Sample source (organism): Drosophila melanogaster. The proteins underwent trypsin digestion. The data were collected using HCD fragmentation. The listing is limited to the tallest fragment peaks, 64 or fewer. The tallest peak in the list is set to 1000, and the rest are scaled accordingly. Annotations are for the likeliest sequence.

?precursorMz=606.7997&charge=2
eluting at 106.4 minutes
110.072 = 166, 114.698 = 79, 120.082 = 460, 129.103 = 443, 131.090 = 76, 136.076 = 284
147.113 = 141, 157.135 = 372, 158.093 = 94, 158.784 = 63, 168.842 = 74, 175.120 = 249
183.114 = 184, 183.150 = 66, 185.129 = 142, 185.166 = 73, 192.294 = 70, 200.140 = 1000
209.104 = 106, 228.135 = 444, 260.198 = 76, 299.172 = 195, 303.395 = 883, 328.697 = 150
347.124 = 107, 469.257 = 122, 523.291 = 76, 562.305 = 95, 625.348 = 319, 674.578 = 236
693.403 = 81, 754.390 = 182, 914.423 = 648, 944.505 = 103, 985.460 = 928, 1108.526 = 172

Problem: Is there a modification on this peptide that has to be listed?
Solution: Yes, it carries carbamidomethylation on C4.

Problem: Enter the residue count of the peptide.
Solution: The peptide is 10 residues long.

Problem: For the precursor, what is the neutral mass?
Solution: 1211.585 Da = 2 × (m/z − 1.00728).

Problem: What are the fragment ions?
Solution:
175.12 y1 +R
469.26 y3 +FF
625.35 y5 +GV
754.39 y6 +E
914.42 y7 +C[Carbamidomethyl]
985.46 y8 +A
228.14 b2 +NL
299.17 b3 +A
158.09 y1-NH3
200.14 a2
157.14 int LA-CO
185.13 int LA
120.08 imm. F

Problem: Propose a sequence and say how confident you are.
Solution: NLAC[Carbamidomethyl]EGVFFR
Match confidence: 99%
Other possibilities: nothing close

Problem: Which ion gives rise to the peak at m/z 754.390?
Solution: The peak at m/z 754.390 belongs to y6, i.e. the last 6 residues (EGVFFR), charge 1+.

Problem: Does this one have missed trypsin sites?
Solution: Zero.